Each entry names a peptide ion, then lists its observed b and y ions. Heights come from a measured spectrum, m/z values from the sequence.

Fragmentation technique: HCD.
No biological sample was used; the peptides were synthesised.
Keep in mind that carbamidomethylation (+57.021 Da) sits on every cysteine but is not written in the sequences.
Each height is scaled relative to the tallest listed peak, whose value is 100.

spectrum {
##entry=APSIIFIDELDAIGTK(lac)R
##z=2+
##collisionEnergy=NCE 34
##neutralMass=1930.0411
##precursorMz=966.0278
169.097 ; intensité 13 b2
175.119 ; intensité 10 y1
256.129 ; intensité 31 b3
369.213 ; intensité 28 b4
375.235 ; intensité 4 y2
476.283 ; intensité 3 y3
482.297 ; intensité 13 b5
533.304 ; intensité 21 y4
629.366 ; intensité 10 b6
646.388 ; intensité 8 y5
717.425 ; intensité 55 y6
742.450 ; intensité 1 b7
832.452 ; intensité 18 y7
857.477 ; intensité 1 b8
945.536 ; intensité 18 y8
986.519 ; intensité 1 b9
1074.579 ; intensité 34 y9
1189.606 ; intensité 71 y10
1214.630 ; intensité 1 b11
1285.667 ; intensité 1 b12
1302.690 ; intensité 55 y11
1449.758 ; intensité 100 y12
1562.842 ; intensité 44 y13
1675.927 ; intensité 5 y14
1762.958 ; intensité 9 y15
}

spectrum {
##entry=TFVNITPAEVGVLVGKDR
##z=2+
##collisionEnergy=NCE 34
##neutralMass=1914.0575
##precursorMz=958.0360
175.119 ; intensité 23 y1
249.123 ; intensité 30 b2
348.192 ; intensité 9 b3
462.235 ; intensité 16 b4
475.262 ; intensité 7 y4
676.366 ; intensité 10 b6
942.573 ; intensité 10 y9
1239.706 ; intensité 100 y12
1340.753 ; intensité 46 y13
1341.741 ; intensité 24 b13
1453.837 ; intensité 13 y14
}

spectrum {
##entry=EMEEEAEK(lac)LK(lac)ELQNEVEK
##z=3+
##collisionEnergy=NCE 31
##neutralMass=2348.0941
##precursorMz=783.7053
147.113 ; intensité 81 y1
276.155 ; intensité 87 y2
375.224 ; intensité 11 y3
390.133 ; intensité 2 b3
519.176 ; intensité 1 b4
594.809 ; intensité 1 y9 2+
618.309 ; intensité 86 y5
648.218 ; intensité 13 b5
651.351 ; intensité 11 y10 2+
681.311 ; intensité 7 b10 2+
719.255 ; intensité 23 b6
746.368 ; intensité 71 y6
751.409 ; intensité 52 y11 2+
802.374 ; intensité 9 b12 2+
848.298 ; intensité 14 b7
859.452 ; intensité 69 y7
980.492 ; intensité 8 y15 2+
988.495 ; intensité 78 y8
1048.414 ; intensité 7 b8
1188.611 ; intensité 100 y9
1301.695 ; intensité 29 y10
1361.614 ; intensité 3 b10
1490.657 ; intensité 11 b11
}

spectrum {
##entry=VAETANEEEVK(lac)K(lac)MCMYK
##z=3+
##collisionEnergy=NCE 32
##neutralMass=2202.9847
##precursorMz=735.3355
147.113 ; intensité 100 y1
171.113 ; intensité 70 b2
300.155 ; intensité 1 b3
310.176 ; intensité 36 y2
401.203 ; intensité 36 b4
441.217 ; intensité 9 y3
466.706 ; intensité 3 y6 2+
472.240 ; intensité 8 b5
566.764 ; intensité 7 y7 2+
586.283 ; intensité 23 b6
715.326 ; intensité 6 b7
732.288 ; intensité 5 y5
736.859 ; intensité 12 b12 2+
844.368 ; intensité 23 b8
866.883 ; intensité 1 y12 2+
1052.965 ; intensité 4 y16 2+
1072.479 ; intensité 12 b10
1272.595 ; intensité 7 b11
}

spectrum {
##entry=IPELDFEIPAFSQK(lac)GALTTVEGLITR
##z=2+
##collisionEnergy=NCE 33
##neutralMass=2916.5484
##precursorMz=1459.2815
175.119 ; intensité 100 y1
211.144 ; intensité 72 b2
340.187 ; intensité 91 b3
559.356 ; intensité 44 y5
568.298 ; intensité 35 b5
715.366 ; intensité 21 b6
844.409 ; intensité 83 b7
1230.705 ; intensité 42 y12
1645.912 ; intensité 23 y15
1961.070 ; intensité 72 y18
}

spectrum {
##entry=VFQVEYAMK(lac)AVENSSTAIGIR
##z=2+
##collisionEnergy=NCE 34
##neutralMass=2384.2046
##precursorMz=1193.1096
175.119 ; intensité 38 y1
247.144 ; intensité 24 b2
288.203 ; intensité 5 y2
345.224 ; intensité 52 y3
375.203 ; intensité 64 b3
458.309 ; intensité 16 y4
474.271 ; intensité 13 b4
529.346 ; intensité 15 y5
603.314 ; intensité 6 b5
630.393 ; intensité 12 y6
717.425 ; intensité 13 y7
766.377 ; intensité 6 b6
804.457 ; intensité 21 y8
837.414 ; intensité 10 b7
918.500 ; intensité 43 y9
968.455 ; intensité 4 b8
1047.543 ; intensité 64 y10
1146.611 ; intensité 59 y11
1168.571 ; intensité 4 b9
1217.648 ; intensité 100 y12
1239.608 ; intensité 3 b10
1417.765 ; intensité 51 y13
1548.805 ; intensité 52 y14
1619.842 ; intensité 44 y15
1782.906 ; intensité 26 y16
1911.948 ; intensité 14 y17
}

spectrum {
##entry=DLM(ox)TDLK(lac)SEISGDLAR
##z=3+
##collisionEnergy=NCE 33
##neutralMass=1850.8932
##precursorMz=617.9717
175.119 ; intensité 9 y1
229.118 ; intensité 5 b2
246.156 ; intensité 3 y2
266.148 ; intensité 1 y5 2+
309.664 ; intensité 1 y6 2+
359.240 ; intensité 18 y3
366.206 ; intensité 1 y7 2+
376.154 ; intensité 7 b3
453.218 ; intensité 1 b7 2+
474.267 ; intensité 4 y4
477.201 ; intensité 6 b4
496.734 ; intensité 1 b8 2+
531.289 ; intensité 23 y5
561.255 ; intensité 1 b9 2+
574.301 ; intensité 1 y10 2+
592.228 ; intensité 12 b5
618.321 ; intensité 100 y6
705.312 ; intensité 12 b6
731.405 ; intensité 29 y7
839.398 ; intensité 1 b15 2+
860.447 ; intensité 10 y8
905.428 ; intensité 5 b7
947.479 ; intensité 24 y9
992.461 ; intensité 1 b8
1121.503 ; intensité 1 b9
1147.595 ; intensité 2 y10
1260.679 ; intensité 1 y11
}

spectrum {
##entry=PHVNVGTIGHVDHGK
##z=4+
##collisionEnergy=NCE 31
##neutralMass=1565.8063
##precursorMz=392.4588
147.113 ; intensité 22 y1
167.597 ; intensité 2 b3 2+
204.134 ; intensité 22 y2
224.619 ; intensité 19 b4 2+
231.454 ; intensité 1 y6 3+
235.119 ; intensité 87 b2
274.153 ; intensité 2 b5 2+
278.148 ; intensité 8 y5 2+
288.156 ; intensité 7 y8 3+
302.664 ; intensité 1 b6 2+
321.838 ; intensité 1 y9 3+
334.187 ; intensité 25 b3
338.182 ; intensité 10 b10 3+
341.193 ; intensité 39 y3
346.677 ; intensité 16 y6 2+
353.188 ; intensité 2 b7 2+
375.188 ; intensité 61 y7 2+
431.730 ; intensité 30 y8 2+
448.230 ; intensité 100 b4
456.220 ; intensité 19 y4
474.241 ; intensité 6 b14 3+
482.254 ; intensité 20 y9 2+
510.765 ; intensité 36 y10 2+
547.299 ; intensité 8 b5
555.289 ; intensité 18 y5
560.299 ; intensité 7 y11 2+
604.320 ; intensité 7 b6
617.320 ; intensité 3 y12 2+
692.347 ; intensité 11 y6
749.369 ; intensité 36 y7
862.453 ; intensité 5 y8
1020.522 ; intensité 1 y10
}

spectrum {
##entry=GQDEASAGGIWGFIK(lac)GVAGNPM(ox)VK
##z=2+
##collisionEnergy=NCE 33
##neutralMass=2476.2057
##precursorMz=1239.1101
147.113 ; intensité 5 y1
186.087 ; intensité 14 b2
246.181 ; intensité 6 y2
301.114 ; intensité 16 b3
393.217 ; intensité 7 y3
430.157 ; intensité 7 b4
490.269 ; intensité 100 y4
501.194 ; intensité 8 b5
588.226 ; intensité 6 b6
604.312 ; intensité 16 y5
659.263 ; intensité 3 b7
661.334 ; intensité 33 y6
716.285 ; intensité 3 b8
732.371 ; intensité 46 y7
773.306 ; intensité 6 b9
831.439 ; intensité 9 y8
886.390 ; intensité 6 b10
888.461 ; intensité 47 y9
1088.577 ; intensité 32 y10
1129.491 ; intensité 4 b12
1201.661 ; intensité 13 y11
1348.729 ; intensité 7 y12
1405.751 ; intensité 21 y13
1591.830 ; intensité 17 y14
1761.936 ; intensité 3 y16
1818.957 ; intensité 4 y17
}

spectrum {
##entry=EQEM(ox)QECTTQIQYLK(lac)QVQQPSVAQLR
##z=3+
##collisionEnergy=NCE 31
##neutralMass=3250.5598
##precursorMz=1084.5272
175.119 ; intensité 46 y1
244.153 ; intensité 2 y4 2+
258.108 ; intensité 2 b2
288.203 ; intensité 14 y2
487.299 ; intensité 35 y4
563.322 ; intensité 1 y10 2+
586.367 ; intensité 2 y5
662.245 ; intensité 5 b5
673.399 ; intensité 11 y6
727.410 ; intensité 1 y12 2+
770.452 ; intensité 100 y7
791.288 ; intensité 4 b6
898.510 ; intensité 19 y8
929.513 ; intensité 10 y15 2+
1026.569 ; intensité 41 y9
1063.972 ; intensité 8 b16 2+
1125.637 ; intensité 33 y10
1253.696 ; intensité 47 y11
1295.668 ; intensité 5 y21 2+
1453.812 ; intensité 9 y12
1566.896 ; intensité 3 y13
}

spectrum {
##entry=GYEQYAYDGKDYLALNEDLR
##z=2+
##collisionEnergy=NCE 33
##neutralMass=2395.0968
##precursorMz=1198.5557
175.119 ; intensité 27 y1
288.203 ; intensité 100 y2
403.230 ; intensité 15 y3
532.273 ; intensité 6 y4
646.315 ; intensité 18 y5
759.400 ; intensité 23 y6
830.437 ; intensité 38 y7
943.521 ; intensité 11 y8
1106.584 ; intensité 52 y9
1221.611 ; intensité 21 y10
1349.706 ; intensité 6 y11
1406.727 ; intensité 32 y12
1521.754 ; intensité 18 y13
1684.818 ; intensité 18 y14
1755.855 ; intensité 14 y15
1918.918 ; intensité 6 y16
}

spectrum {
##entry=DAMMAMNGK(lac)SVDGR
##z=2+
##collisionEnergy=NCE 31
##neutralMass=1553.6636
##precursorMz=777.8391
175.119 ; intensité 22 y1
187.071 ; intensité 35 b2
232.140 ; intensité 79 y2
318.112 ; intensité 95 b3
347.167 ; intensité 32 y3
446.236 ; intensité 11 y4
449.152 ; intensité 33 b4
518.248 ; intensité 2 y9 2+
520.189 ; intensité 42 b5
533.268 ; intensité 35 y5
553.767 ; intensité 1 y10 2+
604.759 ; intensité 1 b11 2+
651.230 ; intensité 4 b6
733.384 ; intensité 28 y6
790.405 ; intensité 42 y7
822.294 ; intensité 3 b8
904.448 ; intensité 100 y8
1035.489 ; intensité 82 y9
1106.526 ; intensité 91 y10
1237.566 ; intensité 34 y11
1368.607 ; intensité 12 y12
}

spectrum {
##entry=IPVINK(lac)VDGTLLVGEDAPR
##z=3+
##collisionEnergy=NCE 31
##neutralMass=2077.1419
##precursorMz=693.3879
175.119 ; intensité 46 y1
211.144 ; intensité 12 b2
272.172 ; intensité 100 y2
294.143 ; intensité 7 y5 2+
310.213 ; intensité 14 b3
343.209 ; intensité 16 y3
372.188 ; intensité 11 y7 2+
458.236 ; intensité 15 y4
555.314 ; intensité 2 b10 2+
564.306 ; intensité 14 y11 2+
587.278 ; intensité 19 y5
644.300 ; intensité 55 y6
743.368 ; intensité 31 y7
771.412 ; intensité 4 y14 2+
836.524 ; intensité 21 b7
856.452 ; intensité 13 y8
934.510 ; intensité 3 y17 2+
969.536 ; intensité 8 y9
1109.620 ; intensité 23 b10
1222.704 ; intensité 4 b11
1242.632 ; intensité 4 y12
}

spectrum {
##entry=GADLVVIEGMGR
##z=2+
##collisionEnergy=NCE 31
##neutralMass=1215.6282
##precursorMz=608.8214
129.066 ; intensité 17 b2
175.119 ; intensité 12 y1
232.140 ; intensité 8 y2
244.093 ; intensité 50 b3
331.668 ; intensité 1 y6 2+
357.177 ; intensité 32 b4
363.181 ; intensité 4 y3
420.202 ; intensité 33 y4
430.737 ; intensité 1 y8 2+
456.245 ; intensité 21 b5
549.245 ; intensité 24 y5
555.314 ; intensité 7 b6
580.311 ; intensité 1 y11 2+
662.329 ; intensité 57 y6
668.398 ; intensité 1 b7
761.397 ; intensité 100 y7
797.440 ; intensité 1 b8
854.462 ; intensité 1 b9
860.466 ; intensité 38 y8
973.550 ; intensité 4 y9
985.502 ; intensité 1 b10
1042.524 ; intensité 1 b11
1088.577 ; intensité 4 y10
}